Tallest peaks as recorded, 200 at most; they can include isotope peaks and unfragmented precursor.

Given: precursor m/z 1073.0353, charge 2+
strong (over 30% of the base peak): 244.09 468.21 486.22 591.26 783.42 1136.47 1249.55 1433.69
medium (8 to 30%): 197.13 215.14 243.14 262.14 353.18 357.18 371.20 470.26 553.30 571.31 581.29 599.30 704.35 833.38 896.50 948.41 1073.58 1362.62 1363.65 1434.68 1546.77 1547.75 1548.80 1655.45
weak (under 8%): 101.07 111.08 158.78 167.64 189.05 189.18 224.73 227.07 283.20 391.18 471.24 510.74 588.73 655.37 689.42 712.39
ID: ELQDIIAILGMDELGE[Methyl]EDK - 85%; else something else - 15%
Calculated monoisotopic mass: 2144.0559 Da | Precursor error: +0.1 ppm | Share of listed intensity explained: 79% | Bonds covered: 14 of 18 | Protein: ATP synthase subunit beta (atpD, P37809) | Protein positions: 379-397 | Observed mass: 2144.056 Da
Peak labels:
immonium Q	101.07
a2	215.14
b2	243.14
internal-QD	244.09
y2	262.14
b3-H2O	353.18
internal-LQD	357.18
b3	371.20
y3	391.18
b4-H2O	468.21
internal-LQDI	470.26
b4	486.22
a5	571.31
b5-H2O	581.29
y5	591.26
b5	599.30
y6	704.35
b6	712.39
b7	783.42
y7	833.38
b8	896.50
y8	948.41
y10	1136.47
y11	1249.55
y12	1362.62
y13	1433.69
y14	1546.77

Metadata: The sample was taken from Bacillus subtilis subsp. subtilis str. 168. Sample details: strain: 168. Proteolytic enzyme: trypsin. Data were collected on Q Exactive.